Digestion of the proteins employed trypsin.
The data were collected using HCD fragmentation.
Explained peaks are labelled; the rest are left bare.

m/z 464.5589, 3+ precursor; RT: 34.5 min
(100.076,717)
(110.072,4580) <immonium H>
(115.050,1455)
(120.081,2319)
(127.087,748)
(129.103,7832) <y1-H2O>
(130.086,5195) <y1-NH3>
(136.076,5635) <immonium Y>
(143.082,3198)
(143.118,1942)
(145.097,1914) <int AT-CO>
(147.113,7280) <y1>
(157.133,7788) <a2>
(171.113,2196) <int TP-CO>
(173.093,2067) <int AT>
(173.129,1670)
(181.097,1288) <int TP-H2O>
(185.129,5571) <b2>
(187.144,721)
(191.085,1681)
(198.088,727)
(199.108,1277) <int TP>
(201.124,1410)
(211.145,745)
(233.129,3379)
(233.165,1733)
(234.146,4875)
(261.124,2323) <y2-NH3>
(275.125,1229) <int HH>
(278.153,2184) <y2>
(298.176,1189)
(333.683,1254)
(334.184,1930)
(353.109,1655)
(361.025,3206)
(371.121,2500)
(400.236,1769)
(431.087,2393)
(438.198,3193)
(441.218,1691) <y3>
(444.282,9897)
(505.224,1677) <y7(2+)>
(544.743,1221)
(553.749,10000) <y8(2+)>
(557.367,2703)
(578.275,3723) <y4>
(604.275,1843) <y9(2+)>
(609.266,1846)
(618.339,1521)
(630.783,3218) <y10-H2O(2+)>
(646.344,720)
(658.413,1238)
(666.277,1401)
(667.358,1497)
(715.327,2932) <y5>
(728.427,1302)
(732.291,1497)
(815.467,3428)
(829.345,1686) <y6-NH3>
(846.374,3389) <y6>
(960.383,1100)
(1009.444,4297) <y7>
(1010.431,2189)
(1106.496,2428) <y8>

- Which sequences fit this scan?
  IATPYMHHYMK
P(correct): 99%

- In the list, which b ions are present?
  b2.